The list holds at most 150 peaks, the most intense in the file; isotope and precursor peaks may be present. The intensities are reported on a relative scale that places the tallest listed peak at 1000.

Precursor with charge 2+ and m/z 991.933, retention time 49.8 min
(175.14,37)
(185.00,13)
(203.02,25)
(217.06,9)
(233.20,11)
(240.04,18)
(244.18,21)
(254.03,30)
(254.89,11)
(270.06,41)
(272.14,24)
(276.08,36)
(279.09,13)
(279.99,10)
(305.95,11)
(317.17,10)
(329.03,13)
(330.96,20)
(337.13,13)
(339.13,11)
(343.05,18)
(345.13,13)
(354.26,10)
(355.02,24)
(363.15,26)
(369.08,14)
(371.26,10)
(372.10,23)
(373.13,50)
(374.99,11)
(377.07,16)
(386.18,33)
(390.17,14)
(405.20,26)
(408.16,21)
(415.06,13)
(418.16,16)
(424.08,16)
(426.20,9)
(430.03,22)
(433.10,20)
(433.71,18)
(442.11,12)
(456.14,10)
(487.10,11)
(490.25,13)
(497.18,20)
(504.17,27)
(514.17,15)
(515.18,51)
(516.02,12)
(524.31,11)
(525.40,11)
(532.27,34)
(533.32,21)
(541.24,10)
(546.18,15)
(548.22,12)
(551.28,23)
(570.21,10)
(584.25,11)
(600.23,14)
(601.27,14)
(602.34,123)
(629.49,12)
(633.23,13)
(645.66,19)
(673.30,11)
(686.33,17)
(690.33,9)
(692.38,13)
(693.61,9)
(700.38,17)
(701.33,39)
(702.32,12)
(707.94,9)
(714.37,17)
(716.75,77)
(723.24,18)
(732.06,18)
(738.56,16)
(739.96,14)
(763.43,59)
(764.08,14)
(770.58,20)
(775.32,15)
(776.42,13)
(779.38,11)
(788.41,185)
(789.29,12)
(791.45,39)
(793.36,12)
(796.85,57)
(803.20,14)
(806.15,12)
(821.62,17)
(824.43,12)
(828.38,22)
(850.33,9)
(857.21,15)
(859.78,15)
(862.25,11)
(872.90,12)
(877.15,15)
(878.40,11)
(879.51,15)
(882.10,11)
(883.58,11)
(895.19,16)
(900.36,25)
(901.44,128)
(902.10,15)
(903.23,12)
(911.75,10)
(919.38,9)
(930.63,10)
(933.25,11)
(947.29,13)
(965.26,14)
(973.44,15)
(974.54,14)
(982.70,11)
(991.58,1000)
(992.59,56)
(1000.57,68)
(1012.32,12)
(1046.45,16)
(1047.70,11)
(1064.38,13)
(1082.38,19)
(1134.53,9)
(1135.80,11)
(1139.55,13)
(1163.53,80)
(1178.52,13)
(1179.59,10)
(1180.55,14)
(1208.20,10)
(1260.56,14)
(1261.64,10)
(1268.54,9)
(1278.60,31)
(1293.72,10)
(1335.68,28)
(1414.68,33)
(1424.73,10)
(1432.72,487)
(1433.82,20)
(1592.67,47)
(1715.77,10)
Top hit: DSSTC[Carbamidomethyl]PGDYVLSVSENSR[Label:13C(6)15N(4)] (almost certain)
Modified residues: carbamidomethylation on C5 and a heavy SILAC label on R18
Formula: C73[13C]6H125N19[15N]4O34S
Bonds covered: 13 of 17
Species: Homo sapiens
Observed mass: 1981.851 Da
Residues the ladder does not order: D1-S2, S3-T4, N16-R18
Identified fragments:
1432.72,y13
788.41,y7
901.44,y8
602.34,y5
1163.53,y10
716.75,y13^2+
1000.57,y9
796.85,y14^2+
515.18,y4
373.13,b4-H2O
1592.67,y14
701.33,y6
175.14,a2
386.18,y3
1414.68,y13-H2O
1278.60,y11
1335.68,y12
363.15,a4
203.02,b2
551.28,b5
497.18,y4-H2O
1433.82,y13 13C
1082.38,b10
965.26,b9-H2O
1260.56,y11-H2O
1064.38,b10-H2O
702.32,y6 13C
516.02,y4 13C
789.29,y7 13C
584.25,y5-H2O
1261.64,y11-H2O 13C

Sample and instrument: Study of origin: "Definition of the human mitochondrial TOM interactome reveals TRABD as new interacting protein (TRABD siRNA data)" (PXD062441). Organism of origin: Homo sapiens. The sample: strain: HEK293 Flp-In T-REx; material: whole cell lysate; medium: SILAC DMEM high glucose with 10% dialyzed FBS; time: 72 h after siRNA transfection; silac mix: TRABD siRNA versus non-targeting siRNA. Proteins were cut into peptides with trypsin. Fragmentation was carried out by HCD, with Orbitrap Ascend as the instrument. MS2 resolution: low (0.5 m/z tolerance).